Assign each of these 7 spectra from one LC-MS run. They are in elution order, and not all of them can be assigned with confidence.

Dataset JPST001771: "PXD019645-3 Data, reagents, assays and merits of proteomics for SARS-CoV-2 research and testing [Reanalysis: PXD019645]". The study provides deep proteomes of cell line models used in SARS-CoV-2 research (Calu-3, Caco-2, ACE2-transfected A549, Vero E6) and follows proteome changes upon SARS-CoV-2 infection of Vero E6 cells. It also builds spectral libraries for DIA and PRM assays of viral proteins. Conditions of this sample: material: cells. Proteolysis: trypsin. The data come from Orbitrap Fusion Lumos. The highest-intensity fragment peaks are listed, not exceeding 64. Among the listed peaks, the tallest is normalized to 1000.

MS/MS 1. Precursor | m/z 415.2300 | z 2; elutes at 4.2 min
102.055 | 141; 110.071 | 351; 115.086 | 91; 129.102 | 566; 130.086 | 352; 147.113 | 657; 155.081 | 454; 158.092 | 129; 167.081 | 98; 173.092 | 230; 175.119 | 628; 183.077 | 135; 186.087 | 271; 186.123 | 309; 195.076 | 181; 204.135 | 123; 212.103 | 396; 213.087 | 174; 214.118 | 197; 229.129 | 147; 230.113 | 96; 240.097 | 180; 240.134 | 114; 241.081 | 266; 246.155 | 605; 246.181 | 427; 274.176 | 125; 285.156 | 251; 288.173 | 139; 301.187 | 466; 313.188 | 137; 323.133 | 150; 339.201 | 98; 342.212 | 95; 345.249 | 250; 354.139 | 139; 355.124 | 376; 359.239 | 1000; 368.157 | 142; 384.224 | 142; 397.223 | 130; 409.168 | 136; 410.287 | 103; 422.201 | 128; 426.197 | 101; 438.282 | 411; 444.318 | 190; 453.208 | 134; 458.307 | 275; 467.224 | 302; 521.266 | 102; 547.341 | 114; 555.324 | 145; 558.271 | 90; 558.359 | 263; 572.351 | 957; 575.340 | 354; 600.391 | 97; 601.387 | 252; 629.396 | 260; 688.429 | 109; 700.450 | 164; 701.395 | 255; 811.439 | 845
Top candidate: QENVLAR (99%)
PTMs: none; Bond coverage: 6 of 6; Measured neutral mass: 828.445 Da
Ions assigned:
y3: 359.239
y5: 572.351
y1: 175.119
y2: 246.155
b3-NH3: 355.124
y4: 458.307
b2-NH3: 241.081
y6: 701.395
b2-H2O: 240.097
y2-NH3: 229.129
y5-NH3: 555.324
imm(E): 102.055
b3-H2O: 354.139
b4-H2O: 453.208
y1-NH3: 158.092
a2: 230.113
y3-NH3: 342.212

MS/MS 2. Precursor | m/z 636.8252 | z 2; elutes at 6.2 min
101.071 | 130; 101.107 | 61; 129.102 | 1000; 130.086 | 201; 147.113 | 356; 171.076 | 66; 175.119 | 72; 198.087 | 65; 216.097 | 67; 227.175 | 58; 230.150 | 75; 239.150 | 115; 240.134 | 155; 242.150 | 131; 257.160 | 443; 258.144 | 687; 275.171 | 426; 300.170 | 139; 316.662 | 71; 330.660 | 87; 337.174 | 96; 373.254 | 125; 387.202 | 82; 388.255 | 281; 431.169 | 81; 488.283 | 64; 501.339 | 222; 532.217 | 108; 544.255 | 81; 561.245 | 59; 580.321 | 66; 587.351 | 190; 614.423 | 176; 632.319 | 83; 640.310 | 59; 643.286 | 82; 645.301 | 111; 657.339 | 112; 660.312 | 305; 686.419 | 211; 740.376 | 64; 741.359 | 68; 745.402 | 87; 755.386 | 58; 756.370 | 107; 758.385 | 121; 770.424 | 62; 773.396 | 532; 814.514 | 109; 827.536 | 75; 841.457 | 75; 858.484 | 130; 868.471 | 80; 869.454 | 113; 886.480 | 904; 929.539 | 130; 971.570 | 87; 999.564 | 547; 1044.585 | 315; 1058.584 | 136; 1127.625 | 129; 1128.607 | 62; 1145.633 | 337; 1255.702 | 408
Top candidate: no peptide assigned
Measured neutral mass: 1271.636 Da

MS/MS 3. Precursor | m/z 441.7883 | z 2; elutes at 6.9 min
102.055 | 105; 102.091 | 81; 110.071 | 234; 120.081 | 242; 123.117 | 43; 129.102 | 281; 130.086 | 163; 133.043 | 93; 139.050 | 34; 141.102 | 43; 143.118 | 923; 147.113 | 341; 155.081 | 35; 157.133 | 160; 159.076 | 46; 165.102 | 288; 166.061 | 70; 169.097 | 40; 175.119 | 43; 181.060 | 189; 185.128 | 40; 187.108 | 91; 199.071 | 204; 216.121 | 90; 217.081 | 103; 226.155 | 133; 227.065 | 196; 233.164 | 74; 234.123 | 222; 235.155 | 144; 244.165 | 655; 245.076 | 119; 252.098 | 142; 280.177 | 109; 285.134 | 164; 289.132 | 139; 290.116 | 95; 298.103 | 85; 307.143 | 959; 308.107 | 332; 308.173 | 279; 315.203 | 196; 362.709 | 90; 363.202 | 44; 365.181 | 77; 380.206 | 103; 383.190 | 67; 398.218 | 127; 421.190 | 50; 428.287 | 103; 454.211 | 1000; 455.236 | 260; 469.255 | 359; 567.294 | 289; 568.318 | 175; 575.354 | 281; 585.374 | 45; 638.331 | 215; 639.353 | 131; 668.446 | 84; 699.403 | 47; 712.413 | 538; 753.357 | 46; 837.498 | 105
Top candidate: none found
Measured neutral mass: 881.562 Da

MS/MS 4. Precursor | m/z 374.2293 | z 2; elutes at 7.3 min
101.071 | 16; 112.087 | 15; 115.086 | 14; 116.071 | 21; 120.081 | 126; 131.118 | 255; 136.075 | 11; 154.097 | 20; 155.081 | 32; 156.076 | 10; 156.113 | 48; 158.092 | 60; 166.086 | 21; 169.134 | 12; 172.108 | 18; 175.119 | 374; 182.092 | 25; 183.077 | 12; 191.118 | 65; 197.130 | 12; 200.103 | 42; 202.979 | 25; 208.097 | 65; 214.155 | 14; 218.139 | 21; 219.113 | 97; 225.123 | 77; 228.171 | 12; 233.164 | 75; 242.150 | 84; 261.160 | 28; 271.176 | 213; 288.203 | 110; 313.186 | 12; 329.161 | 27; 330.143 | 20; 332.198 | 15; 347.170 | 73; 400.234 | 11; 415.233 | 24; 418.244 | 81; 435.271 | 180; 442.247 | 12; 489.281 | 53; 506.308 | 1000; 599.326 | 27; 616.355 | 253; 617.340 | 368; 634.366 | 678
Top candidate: AGAFLIR (45%)
Measured neutral mass: 746.444 Da
Ions assigned:
y1: 175.119
y2-NH3: 271.176
imm(F): 120.081
y2: 288.203
b4: 347.170
y1-NH3: 158.092
b3: 200.103
b4-H2O: 329.161
b3-H2O: 182.092
a3: 172.108
a2: 101.071
internal AFL: 332.198
imm(R-NH3): 112.087
b5-H2O: 442.247

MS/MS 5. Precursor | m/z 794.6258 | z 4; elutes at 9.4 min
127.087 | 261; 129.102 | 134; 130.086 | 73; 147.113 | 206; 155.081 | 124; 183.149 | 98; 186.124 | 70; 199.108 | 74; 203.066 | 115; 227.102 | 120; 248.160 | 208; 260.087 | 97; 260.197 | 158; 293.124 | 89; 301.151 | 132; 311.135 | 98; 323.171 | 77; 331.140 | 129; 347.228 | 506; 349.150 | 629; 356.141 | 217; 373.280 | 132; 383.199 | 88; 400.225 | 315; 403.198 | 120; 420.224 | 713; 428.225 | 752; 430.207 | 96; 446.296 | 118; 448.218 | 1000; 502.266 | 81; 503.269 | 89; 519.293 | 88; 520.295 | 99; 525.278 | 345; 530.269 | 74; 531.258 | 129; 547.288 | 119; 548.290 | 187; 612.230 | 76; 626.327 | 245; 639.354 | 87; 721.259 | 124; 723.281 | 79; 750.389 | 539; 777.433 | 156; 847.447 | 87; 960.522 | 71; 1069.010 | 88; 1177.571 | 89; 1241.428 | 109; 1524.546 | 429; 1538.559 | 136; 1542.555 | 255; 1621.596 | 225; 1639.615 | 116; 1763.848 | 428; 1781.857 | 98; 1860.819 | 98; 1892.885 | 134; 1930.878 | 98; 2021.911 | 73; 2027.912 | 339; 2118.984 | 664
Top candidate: no confident match
Measured neutral mass: 3174.474 Da

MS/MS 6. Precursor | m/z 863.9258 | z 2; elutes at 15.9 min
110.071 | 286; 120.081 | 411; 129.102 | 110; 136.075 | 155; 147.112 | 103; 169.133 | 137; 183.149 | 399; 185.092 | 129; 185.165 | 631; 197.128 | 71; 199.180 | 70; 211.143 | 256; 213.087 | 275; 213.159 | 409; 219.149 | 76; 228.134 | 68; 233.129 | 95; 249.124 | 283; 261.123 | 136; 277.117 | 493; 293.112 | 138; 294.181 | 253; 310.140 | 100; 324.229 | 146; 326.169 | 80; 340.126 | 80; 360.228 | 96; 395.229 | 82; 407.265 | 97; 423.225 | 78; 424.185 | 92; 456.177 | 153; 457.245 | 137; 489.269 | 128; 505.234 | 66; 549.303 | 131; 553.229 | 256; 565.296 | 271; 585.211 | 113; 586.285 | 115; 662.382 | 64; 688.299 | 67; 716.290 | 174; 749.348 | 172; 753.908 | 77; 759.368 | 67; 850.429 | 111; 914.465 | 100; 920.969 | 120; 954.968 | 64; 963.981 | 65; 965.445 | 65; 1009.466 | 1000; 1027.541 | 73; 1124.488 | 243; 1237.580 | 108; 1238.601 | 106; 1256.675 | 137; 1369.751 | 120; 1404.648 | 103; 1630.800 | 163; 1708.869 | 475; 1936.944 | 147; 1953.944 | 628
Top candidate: no reliable match
Measured neutral mass: 1725.837 Da

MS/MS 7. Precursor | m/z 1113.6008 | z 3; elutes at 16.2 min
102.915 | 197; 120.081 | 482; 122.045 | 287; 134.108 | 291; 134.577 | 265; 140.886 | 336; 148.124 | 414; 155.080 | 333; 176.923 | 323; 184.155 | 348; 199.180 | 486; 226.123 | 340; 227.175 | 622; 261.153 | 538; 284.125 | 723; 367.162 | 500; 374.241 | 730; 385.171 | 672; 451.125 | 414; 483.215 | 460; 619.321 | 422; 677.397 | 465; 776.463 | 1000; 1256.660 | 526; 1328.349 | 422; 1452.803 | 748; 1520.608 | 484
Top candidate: unknown
Measured neutral mass: 3337.781 Da